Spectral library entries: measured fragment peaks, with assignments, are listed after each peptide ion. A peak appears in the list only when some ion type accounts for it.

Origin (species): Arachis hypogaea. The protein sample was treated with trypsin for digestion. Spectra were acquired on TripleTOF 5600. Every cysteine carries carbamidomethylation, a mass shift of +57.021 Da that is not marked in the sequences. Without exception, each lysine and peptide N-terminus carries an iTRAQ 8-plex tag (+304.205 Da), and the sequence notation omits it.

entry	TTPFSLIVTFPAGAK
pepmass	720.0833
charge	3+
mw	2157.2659
406.267:36 (b1);
451.323:100 (y1);
489.299:33 (b2-H2O);
522.360:34 (y2);
633.402:23 (y4-NH3);
650.412:59 (y4);
747.471:33 (y5);
751.432:39 (b4);
820.448:89 (b5-H2O);
838.466:59 (b5);
933.541:30 (b6-H2O);
951.541:73 (b6);
1246.719:49 (b9-H2O)
Certainty: very high, 99%

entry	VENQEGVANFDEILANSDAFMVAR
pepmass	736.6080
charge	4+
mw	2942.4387
158.094:8 (y1-NH3);
229.127:7 (y2-NH3);
246.161:11 (y2);
305.213:26 (intact tag);
345.226:11 (y3);
350.153:6 (internal AFM);
376.285:13 (a1);
404.278:100 (b1);
476.262:23 (y4);
505.330:6 (a2);
533.325:62 (b2);
623.343:14 (y5);
647.360:37 (b3);
694.374:61 (y6);
775.427:22 (b4);
809.388:27 (y7);
896.422:15 (y8);
904.462:15 (b5);
944.467:8 (b6-NH3);
961.500:33 (b6);
993.429:9 (y9-NH3);
1010.459:27 (y9);
1043.506:6 (b7-NH3);
1060.542:19 (b7);
1064.469:8 (y10-NH3);
1081.525:27 (y10);
1177.557:6 (y11-NH3);
1194.587:11 (y11)
Certainty: very high, 99%